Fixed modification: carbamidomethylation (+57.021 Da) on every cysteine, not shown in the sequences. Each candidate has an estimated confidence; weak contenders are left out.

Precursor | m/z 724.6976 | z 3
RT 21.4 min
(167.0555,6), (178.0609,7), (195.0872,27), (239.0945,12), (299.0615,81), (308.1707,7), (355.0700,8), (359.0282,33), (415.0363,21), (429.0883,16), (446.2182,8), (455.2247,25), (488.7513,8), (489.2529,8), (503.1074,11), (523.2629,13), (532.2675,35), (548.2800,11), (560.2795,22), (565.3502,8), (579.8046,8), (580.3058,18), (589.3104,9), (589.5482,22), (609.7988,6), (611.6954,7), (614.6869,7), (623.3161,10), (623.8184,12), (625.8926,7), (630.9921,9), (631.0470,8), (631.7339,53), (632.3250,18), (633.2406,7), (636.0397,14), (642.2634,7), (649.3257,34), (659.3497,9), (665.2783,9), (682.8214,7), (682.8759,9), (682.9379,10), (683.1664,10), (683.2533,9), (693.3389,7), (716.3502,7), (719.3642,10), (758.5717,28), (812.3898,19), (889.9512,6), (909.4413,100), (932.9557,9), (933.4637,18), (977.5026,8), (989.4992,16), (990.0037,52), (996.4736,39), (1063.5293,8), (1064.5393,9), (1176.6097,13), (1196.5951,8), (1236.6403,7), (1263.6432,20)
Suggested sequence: GHLSRPEAQSLSPYTTSANR, probability 90%
Modifications: none
Bonds covered: 9 of 19
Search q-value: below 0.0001
Protein match: Metastasis-associated protein MTA2 (MTA2, O94776)
Species: Homo sapiens
Precursor neutral mass: 2171.071 Da
Order taken from the database: G1-H2, S4-Q9, T16-R20
Assignments:
mz,ion
195.0872,b2
308.1707,b3
446.2182,y8-H2O^2
455.2247,y8^2
488.7513,b9^2
489.2529,b9^2+i
523.2629,b10-H2O^2
532.2675,b10^2
548.2800,y5
579.8046,b11-H2O^2
623.3161,b12-H2O^2
623.8184,b12-H2O^2+i
632.3250,b12^2
649.3257,y6
812.3898,y7
909.4413,y8
932.9557,y17^2
933.4637,b18-H2O^2
989.4992,y18^2
996.4736,y9
1063.5293,b10
1064.5393,b10+i
1176.6097,b11
1196.5951,y11
1263.6432,b12

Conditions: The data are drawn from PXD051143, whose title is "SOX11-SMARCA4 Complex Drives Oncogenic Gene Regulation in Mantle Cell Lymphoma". The sample comes from Homo sapiens. Sample conditions: strain: JVM2; material: nuclear protein extract; genotype: BioID2 only (control); treatment: doxycycline 0.1 ug/mL and biotin 50 uM; time: 24 h; extract: streptavidin pull-down of biotinylated proteins. Proteins were proteolysed with trypsin. Fragmentation by HCD; spectra measured on Orbitrap Fusion Lumos.